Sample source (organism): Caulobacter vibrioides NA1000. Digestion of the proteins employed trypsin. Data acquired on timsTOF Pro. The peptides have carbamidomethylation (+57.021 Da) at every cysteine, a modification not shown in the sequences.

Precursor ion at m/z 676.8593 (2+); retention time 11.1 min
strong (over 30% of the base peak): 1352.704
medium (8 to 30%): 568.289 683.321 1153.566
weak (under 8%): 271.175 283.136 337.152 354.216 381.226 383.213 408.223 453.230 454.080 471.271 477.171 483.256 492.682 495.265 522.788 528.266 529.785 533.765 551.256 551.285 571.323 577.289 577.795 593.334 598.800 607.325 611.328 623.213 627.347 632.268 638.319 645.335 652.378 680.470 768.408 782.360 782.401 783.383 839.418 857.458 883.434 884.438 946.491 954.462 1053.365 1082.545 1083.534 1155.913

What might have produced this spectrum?
AKAQATVDNAHAR, probability 99%

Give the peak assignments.
ion	m/z
y3 +HAR	383.213
y5 +NA	568.289
y6 +D	683.321
y7 +V	782.401
y8 +T	883.434
y9 +A	954.462
y10 +Q	1082.545
y11 +A	1153.566
y11²⁺	577.289
b3 +AKA	271.175
b6 +QAT	571.323
b4-H2O	381.226
b7-H2O	652.378
precursor	1352.704
y11²⁺+i	577.795

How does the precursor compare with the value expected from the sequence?
The m/z should be 676.8551 in theory, so the error is +6.2 ppm.

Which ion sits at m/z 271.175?
That's b3 at m/z 271.175, in other words the first 3 residues (AKA), charge 1+.

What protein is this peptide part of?
Inositol monophosphatase (CCNA_00309, A0A0H3C6H7), residues 50 to 62.

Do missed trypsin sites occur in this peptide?
Missed sites: 1, after K2.